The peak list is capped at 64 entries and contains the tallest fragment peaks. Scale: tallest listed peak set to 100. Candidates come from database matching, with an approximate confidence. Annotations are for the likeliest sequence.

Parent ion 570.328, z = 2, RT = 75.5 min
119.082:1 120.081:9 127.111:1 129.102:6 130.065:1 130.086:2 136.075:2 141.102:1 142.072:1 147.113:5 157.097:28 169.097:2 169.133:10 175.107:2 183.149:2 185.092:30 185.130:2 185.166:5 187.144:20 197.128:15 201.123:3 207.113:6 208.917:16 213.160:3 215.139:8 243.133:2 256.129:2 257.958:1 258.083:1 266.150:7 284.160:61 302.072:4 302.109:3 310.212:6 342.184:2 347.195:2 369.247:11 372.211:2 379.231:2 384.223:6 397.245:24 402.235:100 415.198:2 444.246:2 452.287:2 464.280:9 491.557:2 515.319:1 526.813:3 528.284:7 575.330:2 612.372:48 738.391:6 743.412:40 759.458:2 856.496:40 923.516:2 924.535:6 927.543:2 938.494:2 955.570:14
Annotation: 147.113 = y1+ +K; 402.235 = y4+ +PGT; 515.319 = y5+ +I; 612.372 = y6+ +P; 743.412 = y7+ +M; 372.211 = y7++; 856.496 = y8+ +I; 955.570 = y9+ +V; 526.813 = y10++ +P; 185.092 = b2+ +SP; 284.160 = b3+ +V; 397.245 = b4+ +I; 528.284 = b5+ +M; 129.102 = y1-H2O+; 130.086 = y1-NH3+; 384.223 = y4-H2O+; 266.150 = b3-H2O+; 379.231 = b4-H2O+; 157.097 = a2+; 369.247 = a4+; 169.133 = int. PV-CO; 185.166 = int. VI-CO; 197.128 = int. PV; 213.160 = int. VI; 256.129 = int. PGT; 310.212 = int. PVI; 342.184 = int. IMP
Top candidate: SPVIMPIPGTK
Match confidence: very high
Calculated mass: 1138.6420 Da
Share of listed intensity explained: 79%
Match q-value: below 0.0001
Source protein: Aldo/keto reductase (BSQ49_00595, A0A3Q8C8E5)
Taxon: Liquorilactobacillus hordei
Measured neutral mass: 1138.641 Da
Residues whose order the peaks leave open: P8-T10

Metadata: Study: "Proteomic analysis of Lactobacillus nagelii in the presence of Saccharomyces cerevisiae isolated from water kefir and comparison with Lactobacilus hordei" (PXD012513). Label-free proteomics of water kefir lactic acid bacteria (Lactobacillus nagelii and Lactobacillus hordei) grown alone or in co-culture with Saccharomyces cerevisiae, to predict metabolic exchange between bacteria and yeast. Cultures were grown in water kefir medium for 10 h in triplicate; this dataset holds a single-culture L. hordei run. Conditions of this sample: organism: Liquorilactobacillus hordei; strain: TMW 1.1822; material: whole culture cells; treatment: none (single culture); time: 10 hour; medium: water kefir medium. The sample was digested using trypsin. Instrument used: Q Exactive HF. Fragmentation used: HCD.